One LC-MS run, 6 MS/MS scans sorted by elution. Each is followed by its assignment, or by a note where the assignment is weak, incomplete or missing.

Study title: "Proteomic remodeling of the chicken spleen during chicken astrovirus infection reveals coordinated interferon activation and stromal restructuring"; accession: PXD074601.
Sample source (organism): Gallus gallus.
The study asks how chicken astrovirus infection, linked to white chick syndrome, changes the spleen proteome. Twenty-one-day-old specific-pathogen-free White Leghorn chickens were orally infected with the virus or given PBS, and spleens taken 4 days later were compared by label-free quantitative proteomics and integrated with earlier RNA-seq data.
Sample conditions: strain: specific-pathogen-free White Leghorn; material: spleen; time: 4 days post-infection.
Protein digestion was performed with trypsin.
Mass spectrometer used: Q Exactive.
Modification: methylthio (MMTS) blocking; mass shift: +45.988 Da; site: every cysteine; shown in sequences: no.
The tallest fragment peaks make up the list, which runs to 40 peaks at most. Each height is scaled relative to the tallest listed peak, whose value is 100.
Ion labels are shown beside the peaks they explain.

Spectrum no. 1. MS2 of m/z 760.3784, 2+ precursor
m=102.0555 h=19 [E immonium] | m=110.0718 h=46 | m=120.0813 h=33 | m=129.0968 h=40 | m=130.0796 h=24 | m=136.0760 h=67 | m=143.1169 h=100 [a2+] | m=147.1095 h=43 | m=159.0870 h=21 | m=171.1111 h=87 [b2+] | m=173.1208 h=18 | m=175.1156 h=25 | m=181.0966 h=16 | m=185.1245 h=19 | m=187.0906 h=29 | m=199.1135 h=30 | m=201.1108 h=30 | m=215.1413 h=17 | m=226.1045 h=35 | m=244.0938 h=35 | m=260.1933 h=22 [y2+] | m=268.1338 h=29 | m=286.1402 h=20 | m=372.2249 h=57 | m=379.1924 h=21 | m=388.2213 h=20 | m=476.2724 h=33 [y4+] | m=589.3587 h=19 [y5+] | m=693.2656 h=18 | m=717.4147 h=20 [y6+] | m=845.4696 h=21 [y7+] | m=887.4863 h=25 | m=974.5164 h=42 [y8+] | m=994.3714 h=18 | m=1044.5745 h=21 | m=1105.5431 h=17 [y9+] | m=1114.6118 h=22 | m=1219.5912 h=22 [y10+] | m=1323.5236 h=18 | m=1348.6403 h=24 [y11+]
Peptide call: AVENMEQQLSELK isolated at M+1 (secure, 99%)
Theoretical neutral mass: 1517.7396 Da | Measured neutral mass: 1518.742 Da (M+1 peak)

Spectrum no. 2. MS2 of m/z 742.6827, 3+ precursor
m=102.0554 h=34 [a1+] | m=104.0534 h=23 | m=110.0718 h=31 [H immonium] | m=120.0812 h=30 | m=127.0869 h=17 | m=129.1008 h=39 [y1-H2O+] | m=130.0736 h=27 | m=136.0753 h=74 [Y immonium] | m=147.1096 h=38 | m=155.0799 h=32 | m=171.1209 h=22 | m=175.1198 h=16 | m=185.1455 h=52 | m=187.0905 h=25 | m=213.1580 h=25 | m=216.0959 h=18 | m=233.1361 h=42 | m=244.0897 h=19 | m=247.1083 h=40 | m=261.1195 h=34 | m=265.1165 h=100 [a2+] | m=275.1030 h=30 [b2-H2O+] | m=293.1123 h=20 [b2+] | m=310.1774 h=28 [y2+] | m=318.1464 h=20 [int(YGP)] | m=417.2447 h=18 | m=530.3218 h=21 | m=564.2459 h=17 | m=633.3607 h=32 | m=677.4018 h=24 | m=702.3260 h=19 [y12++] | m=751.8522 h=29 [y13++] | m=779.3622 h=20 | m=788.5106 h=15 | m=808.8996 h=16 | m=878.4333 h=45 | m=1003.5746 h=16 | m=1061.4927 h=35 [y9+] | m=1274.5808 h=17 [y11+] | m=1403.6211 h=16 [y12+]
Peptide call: EYGPYLVENVGEHDALEYK isolated at M+1 (probable, 90%)
Theoretical neutral mass: 2224.0324 Da | Measured neutral mass: 2225.026 Da (M+1 peak)

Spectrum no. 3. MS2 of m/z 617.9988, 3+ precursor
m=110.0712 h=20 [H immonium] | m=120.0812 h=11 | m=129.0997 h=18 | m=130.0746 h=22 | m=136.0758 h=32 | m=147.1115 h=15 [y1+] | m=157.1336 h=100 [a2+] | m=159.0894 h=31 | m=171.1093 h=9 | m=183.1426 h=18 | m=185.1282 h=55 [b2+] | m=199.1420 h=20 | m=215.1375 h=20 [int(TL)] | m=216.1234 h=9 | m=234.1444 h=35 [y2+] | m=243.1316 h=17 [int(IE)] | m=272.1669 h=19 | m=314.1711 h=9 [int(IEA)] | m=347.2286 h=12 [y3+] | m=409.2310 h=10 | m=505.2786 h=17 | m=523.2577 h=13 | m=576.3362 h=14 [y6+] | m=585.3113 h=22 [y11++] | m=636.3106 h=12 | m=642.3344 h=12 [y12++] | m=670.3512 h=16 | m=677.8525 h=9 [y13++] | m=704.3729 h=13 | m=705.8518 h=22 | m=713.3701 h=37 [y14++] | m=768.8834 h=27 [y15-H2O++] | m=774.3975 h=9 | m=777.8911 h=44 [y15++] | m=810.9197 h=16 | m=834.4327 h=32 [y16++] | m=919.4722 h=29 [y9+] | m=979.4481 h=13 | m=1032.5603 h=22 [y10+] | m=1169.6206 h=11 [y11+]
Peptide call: ALIEAANHIDDIAGTLSK (secure, 99%)
Theoretical neutral mass: 1850.9738 Da | Measured neutral mass: 1850.975 Da

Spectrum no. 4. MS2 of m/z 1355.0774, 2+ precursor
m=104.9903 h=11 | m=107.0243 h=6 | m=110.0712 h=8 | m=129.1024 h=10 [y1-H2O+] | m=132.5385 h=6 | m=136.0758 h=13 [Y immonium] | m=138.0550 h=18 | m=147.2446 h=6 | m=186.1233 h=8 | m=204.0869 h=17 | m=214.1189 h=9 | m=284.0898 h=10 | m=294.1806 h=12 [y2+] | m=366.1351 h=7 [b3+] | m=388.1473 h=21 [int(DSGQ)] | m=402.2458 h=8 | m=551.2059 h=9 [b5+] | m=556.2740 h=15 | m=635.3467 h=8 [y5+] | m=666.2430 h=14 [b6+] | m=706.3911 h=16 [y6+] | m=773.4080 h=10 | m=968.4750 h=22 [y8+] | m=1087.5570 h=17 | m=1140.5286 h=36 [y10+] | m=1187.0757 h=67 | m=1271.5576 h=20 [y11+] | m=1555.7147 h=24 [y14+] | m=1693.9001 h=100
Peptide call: YDSGQDLEEDGLNMGDFDANNIFK isolated at M+2 (probable, 90%)
Theoretical neutral mass: 2706.1392 Da | Measured neutral mass: 2708.140 Da (M+2 peak)

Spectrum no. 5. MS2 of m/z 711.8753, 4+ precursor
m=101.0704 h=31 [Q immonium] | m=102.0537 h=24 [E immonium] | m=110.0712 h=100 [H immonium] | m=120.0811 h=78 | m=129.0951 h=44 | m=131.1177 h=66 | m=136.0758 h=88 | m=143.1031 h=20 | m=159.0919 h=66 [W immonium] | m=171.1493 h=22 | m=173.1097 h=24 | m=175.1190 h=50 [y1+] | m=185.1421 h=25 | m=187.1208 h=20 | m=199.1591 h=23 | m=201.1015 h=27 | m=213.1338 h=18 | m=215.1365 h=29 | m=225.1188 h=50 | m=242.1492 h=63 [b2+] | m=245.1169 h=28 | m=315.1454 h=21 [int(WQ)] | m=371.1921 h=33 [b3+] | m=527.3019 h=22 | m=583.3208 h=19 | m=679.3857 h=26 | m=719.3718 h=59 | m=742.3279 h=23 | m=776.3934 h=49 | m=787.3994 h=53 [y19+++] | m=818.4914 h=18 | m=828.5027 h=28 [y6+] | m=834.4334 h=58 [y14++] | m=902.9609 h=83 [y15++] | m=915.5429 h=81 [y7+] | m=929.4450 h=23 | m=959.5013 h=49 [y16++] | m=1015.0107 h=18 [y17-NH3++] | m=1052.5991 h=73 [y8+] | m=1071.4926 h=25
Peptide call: LQELWQQLHGDMQALHSWQLLLR isolated at M+1 (probable, 90%)
Theoretical neutral mass: 2842.4701 Da | Measured neutral mass: 2843.472 Da (M+1 peak)

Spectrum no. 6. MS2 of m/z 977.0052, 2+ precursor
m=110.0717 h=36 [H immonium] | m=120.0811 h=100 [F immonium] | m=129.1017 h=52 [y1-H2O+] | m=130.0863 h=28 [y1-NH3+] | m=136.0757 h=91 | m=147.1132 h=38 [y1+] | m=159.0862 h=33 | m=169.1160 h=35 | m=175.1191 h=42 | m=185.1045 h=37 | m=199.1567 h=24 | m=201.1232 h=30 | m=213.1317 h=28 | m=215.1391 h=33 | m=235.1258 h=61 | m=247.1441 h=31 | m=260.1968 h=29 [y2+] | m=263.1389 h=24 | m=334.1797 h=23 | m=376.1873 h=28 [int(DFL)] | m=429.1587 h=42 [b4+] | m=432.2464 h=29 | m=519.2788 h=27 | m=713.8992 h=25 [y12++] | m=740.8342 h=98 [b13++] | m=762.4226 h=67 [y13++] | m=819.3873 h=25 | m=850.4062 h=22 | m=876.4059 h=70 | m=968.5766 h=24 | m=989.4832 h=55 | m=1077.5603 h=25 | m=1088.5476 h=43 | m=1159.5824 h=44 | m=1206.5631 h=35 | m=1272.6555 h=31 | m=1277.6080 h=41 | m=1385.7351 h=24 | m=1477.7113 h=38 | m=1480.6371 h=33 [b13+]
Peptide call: SPEDPHVLDDFLDVLIK isolated at M+1 (uncertain, 60%)
Measured neutral mass: 1951.996 Da (M+1 peak)